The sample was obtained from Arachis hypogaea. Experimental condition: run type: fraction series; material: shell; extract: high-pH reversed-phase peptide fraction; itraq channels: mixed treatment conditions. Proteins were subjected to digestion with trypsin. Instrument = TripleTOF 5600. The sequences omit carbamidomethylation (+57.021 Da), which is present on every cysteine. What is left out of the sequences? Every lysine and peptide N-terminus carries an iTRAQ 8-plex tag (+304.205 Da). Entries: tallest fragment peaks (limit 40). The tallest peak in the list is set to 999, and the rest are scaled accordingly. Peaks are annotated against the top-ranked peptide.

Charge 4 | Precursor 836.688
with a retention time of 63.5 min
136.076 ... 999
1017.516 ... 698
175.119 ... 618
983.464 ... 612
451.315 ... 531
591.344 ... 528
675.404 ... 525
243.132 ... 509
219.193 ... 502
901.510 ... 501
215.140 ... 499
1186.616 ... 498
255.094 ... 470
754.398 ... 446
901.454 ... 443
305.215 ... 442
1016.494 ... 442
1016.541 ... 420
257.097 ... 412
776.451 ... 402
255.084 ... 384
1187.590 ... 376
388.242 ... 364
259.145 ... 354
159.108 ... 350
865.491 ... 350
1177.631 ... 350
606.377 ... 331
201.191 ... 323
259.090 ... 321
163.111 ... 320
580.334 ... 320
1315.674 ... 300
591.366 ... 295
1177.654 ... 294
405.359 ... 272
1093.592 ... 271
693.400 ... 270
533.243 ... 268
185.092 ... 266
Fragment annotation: 175.12 is y1 +R | 591.34 is y5 | 754.40 is y6 +Y | 1016.49 is y8 +DF | 1186.62 is y10 +GI | 1315.67 is y11 +E | 606.38 is b3 +TLS | 693.40 is b4 +S | 865.49 is b6 +TA | 259.15 is y2-NH3 | 675.40 is b4-H2O | 776.45 is b5-H2O | 1177.63 is b9-H2O | 136.08 is immonium Y
ID: TLSSTAQTTIEIDSLYEGIDFYTTITR
Match confidence: 0.90
Other possibilities: none
Chemical formula: C141[13C]7H235N34[15N]O52 | Monoisotopic mass: 3342.7026 Da | Intensity explained: 38% | Backbone bonds with an ion: 9 of 26 | Neutral mass: 3342.723 Da | Residues the ladder does not order: T1-S3, T5-A6, Q7-Y16, G18-I19, D20-F21, T23-T26